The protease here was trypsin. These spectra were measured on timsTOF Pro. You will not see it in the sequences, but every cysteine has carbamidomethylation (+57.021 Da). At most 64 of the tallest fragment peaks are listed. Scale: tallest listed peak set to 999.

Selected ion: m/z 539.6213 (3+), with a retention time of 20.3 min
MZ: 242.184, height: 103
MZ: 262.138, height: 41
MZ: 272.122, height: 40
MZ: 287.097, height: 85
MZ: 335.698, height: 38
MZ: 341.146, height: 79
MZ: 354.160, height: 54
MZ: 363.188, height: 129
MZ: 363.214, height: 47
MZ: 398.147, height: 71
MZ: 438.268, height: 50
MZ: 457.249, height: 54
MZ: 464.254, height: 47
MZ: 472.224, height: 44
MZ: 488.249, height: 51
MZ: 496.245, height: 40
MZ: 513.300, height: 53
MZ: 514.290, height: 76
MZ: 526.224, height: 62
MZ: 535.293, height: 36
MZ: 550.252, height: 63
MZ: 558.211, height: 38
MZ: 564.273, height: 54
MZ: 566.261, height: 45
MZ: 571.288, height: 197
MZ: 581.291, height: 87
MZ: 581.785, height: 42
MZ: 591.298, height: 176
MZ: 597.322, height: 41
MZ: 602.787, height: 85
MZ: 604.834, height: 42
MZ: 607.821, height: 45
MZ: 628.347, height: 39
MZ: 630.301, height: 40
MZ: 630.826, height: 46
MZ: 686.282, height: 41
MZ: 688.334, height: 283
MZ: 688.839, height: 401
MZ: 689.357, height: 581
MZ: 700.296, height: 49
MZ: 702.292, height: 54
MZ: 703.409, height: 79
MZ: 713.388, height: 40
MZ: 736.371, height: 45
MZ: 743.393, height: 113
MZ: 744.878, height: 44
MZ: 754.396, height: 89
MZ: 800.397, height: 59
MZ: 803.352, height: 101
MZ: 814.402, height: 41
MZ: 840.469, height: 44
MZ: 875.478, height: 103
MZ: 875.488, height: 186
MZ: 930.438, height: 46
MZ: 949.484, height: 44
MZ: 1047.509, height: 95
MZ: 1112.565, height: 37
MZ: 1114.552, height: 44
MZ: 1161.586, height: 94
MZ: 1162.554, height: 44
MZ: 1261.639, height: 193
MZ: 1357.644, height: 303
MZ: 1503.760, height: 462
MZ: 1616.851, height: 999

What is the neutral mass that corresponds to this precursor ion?
1615.842 Da, from (m/z − 1.00728) × 3.

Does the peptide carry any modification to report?
Modifications to report: none.

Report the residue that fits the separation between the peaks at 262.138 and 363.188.
The interval measures 101.050 and matches threonine (T), residue mass 101.048.

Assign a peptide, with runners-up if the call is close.
LKDVNGDGKVDLTDK [very strong, 99%]

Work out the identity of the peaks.
m/z 1616.851: precursor
m/z 1503.760: y14
m/z 688.839: y13^2+ isotope
m/z 1357.644: y13-18
m/z 688.334: y13^2+
m/z 571.288: b11^2+
m/z 591.298: y5
m/z 363.188: y3
m/z 743.393: y14-18^2+
m/z 242.184: b2
m/z 875.478: y8
m/z 1161.586: y11
m/z 581.291: y11^2+
m/z 287.097: internal NGD
m/z 438.268: b4-18
m/z 464.254: b9^2+
m/z 630.826: y12^2+
m/z 262.138: y2

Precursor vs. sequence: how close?
Referenced to the computed m/z of 539.6212, the error is +0.2 ppm.

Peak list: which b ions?
b2, b9 and b11.

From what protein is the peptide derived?
TonB-linked outer membrane protein, SusC/RagA family (SAMN05444388_103166, A0A1M5KPX7), residues 875 to 889.

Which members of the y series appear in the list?
y2, y3, y5, y8, y11, y12, y13 and y14.